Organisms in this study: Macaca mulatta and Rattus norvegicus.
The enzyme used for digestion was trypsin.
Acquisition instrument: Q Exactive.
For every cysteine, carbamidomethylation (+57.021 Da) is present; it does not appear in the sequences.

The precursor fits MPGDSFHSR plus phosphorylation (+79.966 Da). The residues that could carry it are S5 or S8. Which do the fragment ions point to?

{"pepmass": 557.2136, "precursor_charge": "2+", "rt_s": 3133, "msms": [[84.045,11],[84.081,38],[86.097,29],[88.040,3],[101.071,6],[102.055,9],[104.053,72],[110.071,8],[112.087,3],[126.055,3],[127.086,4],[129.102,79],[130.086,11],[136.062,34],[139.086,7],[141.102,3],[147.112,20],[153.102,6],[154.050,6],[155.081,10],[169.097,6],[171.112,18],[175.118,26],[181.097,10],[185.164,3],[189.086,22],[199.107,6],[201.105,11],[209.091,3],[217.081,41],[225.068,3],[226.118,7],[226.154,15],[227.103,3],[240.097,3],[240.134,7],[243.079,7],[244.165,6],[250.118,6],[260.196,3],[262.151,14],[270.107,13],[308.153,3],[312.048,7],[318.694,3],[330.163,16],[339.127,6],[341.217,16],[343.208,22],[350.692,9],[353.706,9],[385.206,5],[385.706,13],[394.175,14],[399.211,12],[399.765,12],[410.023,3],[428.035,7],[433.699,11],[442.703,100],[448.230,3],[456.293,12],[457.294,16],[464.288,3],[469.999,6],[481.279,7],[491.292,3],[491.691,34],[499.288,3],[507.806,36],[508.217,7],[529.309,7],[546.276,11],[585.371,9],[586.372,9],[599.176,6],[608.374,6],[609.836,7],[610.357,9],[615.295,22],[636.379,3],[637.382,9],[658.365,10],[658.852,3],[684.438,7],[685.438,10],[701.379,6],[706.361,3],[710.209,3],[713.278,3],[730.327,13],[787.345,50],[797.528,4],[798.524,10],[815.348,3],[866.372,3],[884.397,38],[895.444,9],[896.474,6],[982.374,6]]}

Supporting ion data: y2 at 262.151, y3 at 399.211 and y4 at 546.276. Fit: S5, not S8. S5 bears the modification, and the peptide is MPGDS[Phospho]FHSR.

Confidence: very strong
Fragment assignments: 88.040 -> imm D; 104.053 -> imm M; 110.071 -> imm H; 112.087 -> imm R-NH3; 175.118 -> y1; 201.105 -> a2; 262.151 -> y2; 270.107 -> PGD internal; 308.153 -> y5-H3PO4(2+); 394.175 -> y7-H3PO4(2+); 399.211 -> y3; 442.703 -> y8-H3PO4(2+); 491.691 -> y8(2+); 508.217 -> precursor-H3PO4(2+); 546.276 -> y4; 615.295 -> y5-H3PO4; 713.278 -> y5; 730.327 -> y6-H3PO4; 787.345 -> y7-H3PO4; 884.397 -> y8-H3PO4; 982.374 -> y8